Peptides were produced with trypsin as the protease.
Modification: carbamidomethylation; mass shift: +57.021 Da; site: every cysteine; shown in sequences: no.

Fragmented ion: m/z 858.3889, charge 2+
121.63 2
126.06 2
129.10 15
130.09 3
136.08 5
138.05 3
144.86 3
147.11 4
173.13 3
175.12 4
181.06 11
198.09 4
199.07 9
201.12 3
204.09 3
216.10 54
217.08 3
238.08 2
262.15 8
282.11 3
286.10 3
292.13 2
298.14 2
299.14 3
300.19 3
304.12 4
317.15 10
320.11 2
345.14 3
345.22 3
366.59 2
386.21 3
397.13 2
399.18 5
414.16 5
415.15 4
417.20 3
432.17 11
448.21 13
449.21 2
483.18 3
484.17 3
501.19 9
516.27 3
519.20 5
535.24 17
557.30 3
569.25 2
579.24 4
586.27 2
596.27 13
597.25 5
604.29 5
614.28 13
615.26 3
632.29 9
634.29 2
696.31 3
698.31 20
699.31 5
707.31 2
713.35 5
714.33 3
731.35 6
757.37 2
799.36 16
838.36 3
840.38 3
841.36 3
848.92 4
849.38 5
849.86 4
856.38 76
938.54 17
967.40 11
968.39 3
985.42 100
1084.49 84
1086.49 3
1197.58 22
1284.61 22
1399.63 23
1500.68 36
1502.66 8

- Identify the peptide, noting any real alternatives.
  {"SQTDSLVEGTYSGERS": 0.99}

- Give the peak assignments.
  262.15 (y2 +RS), 448.21 (y4 +GE), 535.24 (y5 +S), 698.31 (y6 +Y), 799.36 (y7 +T), 856.38 (y8 +G), 985.42 (y9 +E), 1084.49 (y10 +V), 1197.58 (y11 +L), 1284.61 (y12 +S), 1399.63 (y13 +D), 1500.68 (y14 +T), 216.10 (b2 +SQ), 317.15 (b3 +T), 432.17 (b4 +D), 519.20 (b5 +S), 632.29 (b6 +L), 731.35 (b7 +V), 838.36 (y8-H2O), 967.40 (y9-H2O), 968.39 (y9-NH3), 634.29 (y12-NH3++), 198.09 (b2-H2O), 199.07 (b2-NH3), 299.14 (b3-H2O), 414.16 (b4-H2O), 415.15 (b4-NH3), 501.19 (b5-H2O), 614.28 (b6-H2O), 615.26 (b6-NH3), 713.35 (b7-H2O), 714.33 (b7-NH3), 604.29 (a6), 849.38 (precursor-H2O++), 173.13 (internal SL-CO), 201.12 (internal SL), 217.08 (internal TD), 286.10 (internal TDS-H2O), 300.19 (internal SLV), 304.12 (internal TDS), 345.14 (internal QTD), 417.20 (internal TDSL), 136.08 (imm. Y)

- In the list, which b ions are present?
  b2, b3, b4, b5, b6 and b7.